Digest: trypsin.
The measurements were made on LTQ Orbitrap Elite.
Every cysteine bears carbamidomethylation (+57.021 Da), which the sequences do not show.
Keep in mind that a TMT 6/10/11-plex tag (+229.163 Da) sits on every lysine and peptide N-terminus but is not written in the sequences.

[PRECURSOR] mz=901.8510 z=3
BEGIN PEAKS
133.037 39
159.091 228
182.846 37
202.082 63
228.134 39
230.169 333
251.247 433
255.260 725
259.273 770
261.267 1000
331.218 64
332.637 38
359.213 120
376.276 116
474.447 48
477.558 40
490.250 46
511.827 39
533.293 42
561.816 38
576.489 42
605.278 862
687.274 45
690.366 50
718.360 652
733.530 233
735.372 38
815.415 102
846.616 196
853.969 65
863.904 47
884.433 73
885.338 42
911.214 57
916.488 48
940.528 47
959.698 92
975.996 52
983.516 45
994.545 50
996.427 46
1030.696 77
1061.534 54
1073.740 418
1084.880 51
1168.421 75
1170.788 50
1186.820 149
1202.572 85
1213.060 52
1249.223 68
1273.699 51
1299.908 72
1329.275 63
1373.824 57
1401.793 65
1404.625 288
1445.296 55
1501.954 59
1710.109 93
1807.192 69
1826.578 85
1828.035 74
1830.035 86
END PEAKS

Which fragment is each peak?
376.276 y1 +K, 733.530 y2 +K, 846.616 y3 +L, 959.698 y4 +L, 1073.740 y5 +N, 1186.820 y6 +L, 1299.908 y7 +L, 1501.954 y9 +SD, 359.213 b1 +E, 490.250 b2 +M, 605.278 b3 +D, 718.360 b4 +L, 815.415 b5 +P, 1202.572 b8 +SWN, 1404.625 b10 +SD, 884.433 b6-H2O, 331.218 a1, 690.366 a4, 202.082 int NS, 228.134 int LN, 687.274 int PSWNSD, 159.091 imm. W, 230.169 cleaved tag

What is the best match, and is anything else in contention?
EMDLPSWNSDLLNLLKK
Estimated confidence: confident